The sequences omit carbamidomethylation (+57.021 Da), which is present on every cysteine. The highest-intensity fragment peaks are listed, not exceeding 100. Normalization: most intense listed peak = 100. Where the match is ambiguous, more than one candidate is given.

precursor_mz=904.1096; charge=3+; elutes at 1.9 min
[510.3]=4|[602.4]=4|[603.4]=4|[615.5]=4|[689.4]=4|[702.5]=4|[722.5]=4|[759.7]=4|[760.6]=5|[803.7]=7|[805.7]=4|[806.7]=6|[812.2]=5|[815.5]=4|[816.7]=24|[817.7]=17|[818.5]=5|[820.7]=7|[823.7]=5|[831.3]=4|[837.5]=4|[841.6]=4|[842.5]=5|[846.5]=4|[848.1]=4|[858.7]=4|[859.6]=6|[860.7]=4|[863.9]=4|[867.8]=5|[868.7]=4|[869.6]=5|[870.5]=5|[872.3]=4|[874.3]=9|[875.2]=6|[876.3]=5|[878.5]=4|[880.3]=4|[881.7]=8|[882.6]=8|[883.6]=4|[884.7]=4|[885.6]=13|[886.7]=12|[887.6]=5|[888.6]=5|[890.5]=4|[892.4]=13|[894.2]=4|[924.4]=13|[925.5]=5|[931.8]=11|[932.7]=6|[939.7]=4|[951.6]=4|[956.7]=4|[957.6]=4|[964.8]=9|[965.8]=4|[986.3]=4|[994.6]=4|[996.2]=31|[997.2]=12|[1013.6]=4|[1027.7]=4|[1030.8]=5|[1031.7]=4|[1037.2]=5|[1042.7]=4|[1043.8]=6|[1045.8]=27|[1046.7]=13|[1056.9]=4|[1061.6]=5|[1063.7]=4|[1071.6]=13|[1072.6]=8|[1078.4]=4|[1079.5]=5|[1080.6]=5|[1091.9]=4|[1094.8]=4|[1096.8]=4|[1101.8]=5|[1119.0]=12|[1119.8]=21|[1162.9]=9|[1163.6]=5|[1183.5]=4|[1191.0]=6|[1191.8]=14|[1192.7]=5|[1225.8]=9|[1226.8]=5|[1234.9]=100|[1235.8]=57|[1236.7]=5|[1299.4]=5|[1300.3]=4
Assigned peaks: y4 (510.3); y6 (722.5); y13++ (816.7); y7 (837.5); y14++ (874.3); y8 (924.4); y8 13C (925.5); y15++ (931.8); y16++ (996.2); y17++ (1045.8); y9 (1071.6); y9 13C (1072.6); b10 (1079.5); y18++ (1119.0); y19++ (1162.9); y21-H2O++ or b21++ (1225.8); y21++ or y10 (1234.9)
Top candidate: LESGSFVEDDLRQYFSDVLYSLK
Assignment confidence: 0.99
Could also be: n/a
Modifications: none | Elemental formula: C123H184N28O41 | Precursor mass error: -3.8 ppm | Bonds covered: 12 of 22 | Neutral mass: 2709.307 Da | Residues the ladder does not order: L1-G4, L11-Y14, V18-L19, Y20-K23

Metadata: For digestion, trypsin was used. Which instrument? LTQ Orbitrap Velos. MS2 resolution: low (0.5 m/z tolerance).